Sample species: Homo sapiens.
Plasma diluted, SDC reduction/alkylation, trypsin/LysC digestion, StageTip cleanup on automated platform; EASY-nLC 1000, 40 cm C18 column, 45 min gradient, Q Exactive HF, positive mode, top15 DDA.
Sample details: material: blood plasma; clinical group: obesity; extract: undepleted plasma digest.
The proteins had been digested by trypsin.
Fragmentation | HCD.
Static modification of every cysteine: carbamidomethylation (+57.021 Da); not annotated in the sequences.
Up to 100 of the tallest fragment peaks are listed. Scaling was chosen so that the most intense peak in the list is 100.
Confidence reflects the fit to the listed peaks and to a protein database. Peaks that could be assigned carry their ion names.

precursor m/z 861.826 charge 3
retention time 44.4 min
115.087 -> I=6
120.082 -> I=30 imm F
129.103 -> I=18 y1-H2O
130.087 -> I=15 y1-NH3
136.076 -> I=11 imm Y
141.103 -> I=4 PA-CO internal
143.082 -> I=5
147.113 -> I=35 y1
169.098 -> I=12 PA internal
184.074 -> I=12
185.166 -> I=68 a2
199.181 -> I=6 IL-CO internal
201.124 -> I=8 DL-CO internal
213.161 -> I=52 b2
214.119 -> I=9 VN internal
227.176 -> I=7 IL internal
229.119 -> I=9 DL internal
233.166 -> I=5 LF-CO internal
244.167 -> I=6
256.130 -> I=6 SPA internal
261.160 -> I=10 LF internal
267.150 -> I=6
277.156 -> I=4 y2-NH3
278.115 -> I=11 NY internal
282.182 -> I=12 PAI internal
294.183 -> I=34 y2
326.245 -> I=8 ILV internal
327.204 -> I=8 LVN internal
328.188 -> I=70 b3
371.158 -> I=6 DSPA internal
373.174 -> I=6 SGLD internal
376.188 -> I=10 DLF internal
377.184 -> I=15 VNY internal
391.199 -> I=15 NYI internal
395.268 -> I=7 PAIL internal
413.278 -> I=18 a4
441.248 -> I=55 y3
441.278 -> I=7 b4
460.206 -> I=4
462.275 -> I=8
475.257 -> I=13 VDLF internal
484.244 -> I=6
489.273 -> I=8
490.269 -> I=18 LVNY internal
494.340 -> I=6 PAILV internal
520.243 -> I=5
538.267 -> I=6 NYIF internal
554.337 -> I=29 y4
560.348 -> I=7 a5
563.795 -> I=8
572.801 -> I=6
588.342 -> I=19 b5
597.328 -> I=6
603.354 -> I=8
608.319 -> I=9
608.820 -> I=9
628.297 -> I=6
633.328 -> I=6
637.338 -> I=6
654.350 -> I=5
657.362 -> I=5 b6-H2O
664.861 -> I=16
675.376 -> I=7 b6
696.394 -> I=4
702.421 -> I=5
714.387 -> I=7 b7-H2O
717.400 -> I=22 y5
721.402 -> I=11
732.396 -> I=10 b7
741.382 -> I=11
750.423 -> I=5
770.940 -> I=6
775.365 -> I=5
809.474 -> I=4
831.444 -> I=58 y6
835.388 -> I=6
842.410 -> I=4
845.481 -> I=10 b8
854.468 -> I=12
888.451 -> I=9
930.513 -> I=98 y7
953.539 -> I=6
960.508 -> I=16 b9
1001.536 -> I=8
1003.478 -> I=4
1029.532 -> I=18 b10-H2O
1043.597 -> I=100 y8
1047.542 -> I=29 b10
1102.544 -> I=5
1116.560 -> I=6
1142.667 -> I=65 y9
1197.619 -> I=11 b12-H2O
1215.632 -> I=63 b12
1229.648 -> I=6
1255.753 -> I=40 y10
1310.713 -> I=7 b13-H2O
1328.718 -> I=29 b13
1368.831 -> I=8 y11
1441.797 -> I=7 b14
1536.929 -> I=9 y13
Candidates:
* IVDLFSGLDSPAILVLVNYIFFK (99%)
Formula: C127H195N25O32
Calculated mass: 2582.4400 Da
Bonds covered: 20 of 22
From protein: Corticosteroid-binding globulin (SERPINA6, P08185)
Protein positions: 182-204
Residues the ladder does not order: I1-V2, P11-A12